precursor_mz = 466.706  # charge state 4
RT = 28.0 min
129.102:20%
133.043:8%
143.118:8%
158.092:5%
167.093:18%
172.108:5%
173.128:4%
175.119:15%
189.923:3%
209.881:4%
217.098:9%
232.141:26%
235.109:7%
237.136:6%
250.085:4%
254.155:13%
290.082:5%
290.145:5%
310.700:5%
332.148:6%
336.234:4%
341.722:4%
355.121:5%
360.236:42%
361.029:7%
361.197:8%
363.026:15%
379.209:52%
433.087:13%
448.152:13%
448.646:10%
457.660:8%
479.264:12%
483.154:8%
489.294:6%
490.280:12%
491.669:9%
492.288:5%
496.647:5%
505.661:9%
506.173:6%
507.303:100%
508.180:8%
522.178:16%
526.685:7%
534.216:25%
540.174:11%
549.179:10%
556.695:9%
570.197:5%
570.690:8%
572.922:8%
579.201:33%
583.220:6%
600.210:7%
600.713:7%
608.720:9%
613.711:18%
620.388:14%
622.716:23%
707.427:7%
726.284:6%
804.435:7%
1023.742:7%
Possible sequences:
1) (cam)-FDC(cam)HHC(cam)ENSLFGRK: doubtful
2) FDC(cam)HH(cam)C(cam)ENSLFGRK: doubtful
3) FDC(cam)H(cam)HC(cam)ENSLFGRK: doubtful
The doubt is over which residue is modified.
Observed mass: 1862.795 Da
Annotation for the first candidate: 129.102 (y1-H2O) | 133.043 (Imm-C(cam)) | 172.108 (y3-NH3++) | 254.155 (y4++) | 290.082 (int. C(cam)E) | 310.700 (y5++) | 360.236 (y3) | 361.197 (int. FGR) | 448.646 (b6-H2O++) | 457.660 (b6++) | 489.294 (y4-H2O) | 490.280 (y4-NH3) | 507.303 (y4) | 522.178 (b7++) | 570.197 (b8-H2O++) | 570.690 (b8-NH3++) | 579.201 (b8++) | 613.711 (b9-H2O++) | 620.388 (y5) | 622.716 (b9++) | 707.427 (y6) | 804.435 (y7-NH3)

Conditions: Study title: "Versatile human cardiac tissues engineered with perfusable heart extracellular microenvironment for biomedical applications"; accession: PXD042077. The sample was obtained from Sus scrofa domesticus. The sample: material: decellularized heart extracellular matrix hydrogel. Proteolytic enzyme: trypsin. Acquisition: HCD on Q Exactive HF.